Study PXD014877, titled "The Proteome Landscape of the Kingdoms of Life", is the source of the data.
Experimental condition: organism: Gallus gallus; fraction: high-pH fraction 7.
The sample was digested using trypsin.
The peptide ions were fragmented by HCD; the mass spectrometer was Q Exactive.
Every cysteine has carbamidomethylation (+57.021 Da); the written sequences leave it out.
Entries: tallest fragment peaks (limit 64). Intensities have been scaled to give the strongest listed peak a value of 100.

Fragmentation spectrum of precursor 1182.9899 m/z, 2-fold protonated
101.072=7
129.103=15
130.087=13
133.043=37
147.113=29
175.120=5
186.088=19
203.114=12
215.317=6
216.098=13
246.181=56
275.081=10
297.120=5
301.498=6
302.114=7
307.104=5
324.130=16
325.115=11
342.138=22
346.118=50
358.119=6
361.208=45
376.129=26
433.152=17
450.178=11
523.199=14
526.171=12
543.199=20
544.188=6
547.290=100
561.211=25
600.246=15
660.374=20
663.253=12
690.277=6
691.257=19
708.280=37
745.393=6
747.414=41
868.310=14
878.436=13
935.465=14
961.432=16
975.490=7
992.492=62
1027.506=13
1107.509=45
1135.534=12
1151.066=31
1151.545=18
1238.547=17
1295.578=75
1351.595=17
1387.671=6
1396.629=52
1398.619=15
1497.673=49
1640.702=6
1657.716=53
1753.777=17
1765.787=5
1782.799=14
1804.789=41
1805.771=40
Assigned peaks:
mz,ion
101.072,immonium Q
129.103,y1-H2O+
130.087,y1-NH3+
133.043,immonium C(cam)
147.113,y1+
186.088,b2+
216.098,internal SQ
246.181,y2+
275.081,internal NC
302.114,internal WD
346.118,b3+
358.119,internal CSQ-H2O
361.208,y3+
376.129,internal CSQ
433.152,b4+
523.199,internal CSQF
543.199,b5-H2O+
544.188,b5-NH3+
547.290,y4+
561.211,b5+
660.374,y5+
690.277,b6-H2O+
691.257,b6-NH3+
708.280,b6+
747.414,y6+
868.310,b7+
878.436,y7+
935.465,y8+
992.492,y9+
1107.509,y10+
1238.547,y11+
1295.578,y12+
1396.629,y13+
1497.673,y14+
1640.702,y15-NH3+
1657.716,y15+
1804.789,y16+
Shortlist:
1. ANCSQFCTTGMDGGMSIWDVK | 99%
Modified residues: only the fixed ones
Chemical formula: C97H149N27O34S4
Calculated mass: 2363.9643 Da
Precursor error: +0.4 ppm
Share of listed intensity explained: 75%
Backbone bonds with an ion: 19 of 20
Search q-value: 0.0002
Measured neutral mass: 2363.965 Da
Residues the ladder does not order: A1-N2